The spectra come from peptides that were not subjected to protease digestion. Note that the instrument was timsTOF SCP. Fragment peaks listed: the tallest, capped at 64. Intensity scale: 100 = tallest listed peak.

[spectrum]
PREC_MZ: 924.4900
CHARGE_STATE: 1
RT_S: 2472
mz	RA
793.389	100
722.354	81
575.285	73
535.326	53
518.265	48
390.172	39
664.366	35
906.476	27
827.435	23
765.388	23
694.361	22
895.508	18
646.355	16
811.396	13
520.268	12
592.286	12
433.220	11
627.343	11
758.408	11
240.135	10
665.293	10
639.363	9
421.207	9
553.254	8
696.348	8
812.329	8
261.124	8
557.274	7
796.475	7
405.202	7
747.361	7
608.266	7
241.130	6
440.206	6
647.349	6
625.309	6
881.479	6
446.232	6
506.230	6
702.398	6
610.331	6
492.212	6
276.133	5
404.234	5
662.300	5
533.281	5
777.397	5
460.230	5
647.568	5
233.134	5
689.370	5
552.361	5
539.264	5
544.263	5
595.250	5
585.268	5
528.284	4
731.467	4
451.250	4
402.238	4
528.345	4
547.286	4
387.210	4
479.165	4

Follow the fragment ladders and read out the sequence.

From precursor m/z 924.4900 and charge 1+, the neutral mass comes to 923.483 Da.

y series, C-terminal end first, starting from the mass of water plus a proton (19.018):
y? 535.326: +516.308 = a gap, left open
y? 664.366: +129.040 = E
y? 827.435: +163.069 = Y
Subtracting the last y ion from MH+: 97.06 = P

The b series is read from the N-terminus and starts from a proton (1.007):
b2 261.124: +260.117 = a mass that would fit L/I + M(+15.99), or P + Y
b3 390.172: +129.048 = E
b4 518.265: +128.093 = K
b5 575.285: +57.020 = G
b6 722.354: +147.069 = F
b7 793.389: +71.035 = A
Mass difference, last b ion to MH+ minus H2O: 113.09 = L/I

The matching sequence is PYEKGFAL, which has a calculated mass of 923.475 Da. Caveat: nothing in these steps tells L from I.

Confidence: secure, 99%
Marked peaks: 261.12 -> b2, 276.13 -> internal GFA, 390.17 -> b3, 404.23 -> internal KGFA, 421.21 -> internal YEK, 518.27 -> b4, 535.33 -> y5, 547.29 -> a5, 557.27 -> b5-18, 575.29 -> b5, 646.36 -> y6-18, 647.35 -> y6-17, 664.37 -> y6, 694.36 -> a6, 722.35 -> b6, 765.39 -> a7, 793.39 -> b7, 827.44 -> y7, 906.48 -> precursor-18